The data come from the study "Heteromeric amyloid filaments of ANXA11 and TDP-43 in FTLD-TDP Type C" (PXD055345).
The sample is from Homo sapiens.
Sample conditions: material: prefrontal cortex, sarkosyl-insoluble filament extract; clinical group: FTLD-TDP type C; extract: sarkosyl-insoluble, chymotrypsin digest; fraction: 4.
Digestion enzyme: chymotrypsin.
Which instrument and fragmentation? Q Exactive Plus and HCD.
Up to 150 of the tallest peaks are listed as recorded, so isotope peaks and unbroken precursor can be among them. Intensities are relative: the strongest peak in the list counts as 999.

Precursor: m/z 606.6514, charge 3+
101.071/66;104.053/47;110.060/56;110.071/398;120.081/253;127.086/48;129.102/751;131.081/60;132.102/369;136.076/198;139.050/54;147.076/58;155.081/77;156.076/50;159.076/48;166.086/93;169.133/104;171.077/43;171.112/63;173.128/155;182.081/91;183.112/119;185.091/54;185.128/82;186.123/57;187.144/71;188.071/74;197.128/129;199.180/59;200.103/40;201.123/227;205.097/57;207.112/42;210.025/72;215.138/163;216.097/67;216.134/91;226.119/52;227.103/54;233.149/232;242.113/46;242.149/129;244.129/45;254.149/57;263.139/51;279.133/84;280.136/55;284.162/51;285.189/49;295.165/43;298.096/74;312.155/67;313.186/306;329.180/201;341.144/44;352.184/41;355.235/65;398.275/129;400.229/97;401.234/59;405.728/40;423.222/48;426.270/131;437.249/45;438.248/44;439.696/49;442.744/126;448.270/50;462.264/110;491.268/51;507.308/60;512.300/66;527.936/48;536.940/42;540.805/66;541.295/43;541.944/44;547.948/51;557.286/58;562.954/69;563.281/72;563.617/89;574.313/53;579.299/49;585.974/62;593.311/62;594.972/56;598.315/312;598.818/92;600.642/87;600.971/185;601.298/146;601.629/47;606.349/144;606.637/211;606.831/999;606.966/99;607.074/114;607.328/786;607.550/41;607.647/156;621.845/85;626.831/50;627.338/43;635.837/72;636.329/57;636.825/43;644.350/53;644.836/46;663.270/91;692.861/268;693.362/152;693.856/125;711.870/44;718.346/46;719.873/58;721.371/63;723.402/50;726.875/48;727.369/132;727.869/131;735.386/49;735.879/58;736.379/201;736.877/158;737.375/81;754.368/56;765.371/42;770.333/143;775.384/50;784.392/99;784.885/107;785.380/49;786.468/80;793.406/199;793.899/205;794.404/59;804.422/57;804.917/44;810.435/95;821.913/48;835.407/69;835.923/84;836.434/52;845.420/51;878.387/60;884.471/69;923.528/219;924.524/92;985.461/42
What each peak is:
110.071 imm H
132.102 y1
692.861 b13++
233.149 y2
201.123 b2
923.528 b9
736.379 b14++
329.180 y3-H2O
793.406 b15++
136.076 imm Y
600.971 prec-NH3+++
215.138 y2-H2O
736.877 b14++ M+1
173.128 a2
693.362 b13++ M+1
727.369 b14-H2O++
727.869 b14-H2O++ M+1
183.112 b2-H2O
462.264 b9++
784.885 b15-NH3++
784.392 b15-H2O++
924.524 b9 M+1
663.270 internal-PSYNSN
600.642 prec-H2O+++
737.375 b14++ M+2
786.468 b8
635.837 b12++
835.407 b16-NH3++
721.371 y13-H2O++
878.387 y8-NH3
557.286 b6-NH3
254.149 b3-H2O
574.313 b6
626.831 b12-H2O++
785.380 b15-NH3++ M+1
437.249 internal-SIVH
627.338 b12-H2O++ M+1
765.371 y14-NH3++
Sequences that fit:
#1 ISASKSIVHPSYNSNTL (prob. 99%)
Modifications: none
Molecular formula: C79H128N22O27
Calculated mass: 1816.9319 Da
Error: +0.2 ppm
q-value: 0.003
Protein: Serine protease 1 (PRSS1, P00760)
Location: 88-104
Neutral mass: 1816.932 Da